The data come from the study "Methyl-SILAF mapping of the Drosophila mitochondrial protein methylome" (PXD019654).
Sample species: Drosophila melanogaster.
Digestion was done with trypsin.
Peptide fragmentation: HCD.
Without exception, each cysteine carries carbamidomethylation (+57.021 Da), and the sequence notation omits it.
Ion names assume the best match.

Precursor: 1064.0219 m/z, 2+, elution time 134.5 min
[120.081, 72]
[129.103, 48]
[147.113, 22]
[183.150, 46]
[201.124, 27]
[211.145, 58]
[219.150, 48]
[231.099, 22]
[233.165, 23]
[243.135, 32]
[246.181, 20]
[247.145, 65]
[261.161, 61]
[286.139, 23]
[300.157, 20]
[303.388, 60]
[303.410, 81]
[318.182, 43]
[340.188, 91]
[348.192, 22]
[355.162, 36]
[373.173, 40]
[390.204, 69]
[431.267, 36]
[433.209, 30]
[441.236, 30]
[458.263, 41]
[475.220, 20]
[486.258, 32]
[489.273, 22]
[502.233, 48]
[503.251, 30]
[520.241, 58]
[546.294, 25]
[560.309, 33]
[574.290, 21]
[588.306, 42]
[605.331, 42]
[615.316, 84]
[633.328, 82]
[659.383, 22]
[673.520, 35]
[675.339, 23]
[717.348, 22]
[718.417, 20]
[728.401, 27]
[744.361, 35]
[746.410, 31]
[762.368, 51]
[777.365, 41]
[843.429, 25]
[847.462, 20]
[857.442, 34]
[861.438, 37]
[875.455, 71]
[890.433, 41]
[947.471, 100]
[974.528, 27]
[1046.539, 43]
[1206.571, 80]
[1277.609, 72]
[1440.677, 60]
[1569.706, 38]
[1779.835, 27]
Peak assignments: 120.081 immonium F, 129.103 y(1)-H2O, 147.113 y(1), 219.150 a(2), 246.181 y(2), 247.145 b(2), 286.139 internal DAV, 340.188 internal PLE, 348.192 b(3), 441.236 internal TPLE, 503.251 internal PLEY, 574.290 internal PLEYA, 777.365 y(7), 947.471 y(9), 1046.539 y(10), 1206.571 y(11), 1277.609 y(12), 1440.677 y(13), 1569.706 y(14)
Assignment: VFTPLEYACVGLSEEDAVK (confidence 99%)
Calculated mass: 2126.0242 Da
Precursor error: +2.4 ppm
Share of listed intensity explained: 34%
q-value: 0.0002
Source protein: Thioredoxin reductase 1, mitochondrial (Trxr1, P91938)
Position in protein: 471-489
Protein's organism: Drosophila melanogaster
Cleavage: one end was not made by the enzyme
Order taken from the database: V1-F2, P4-L5, G11-L12, S13-A17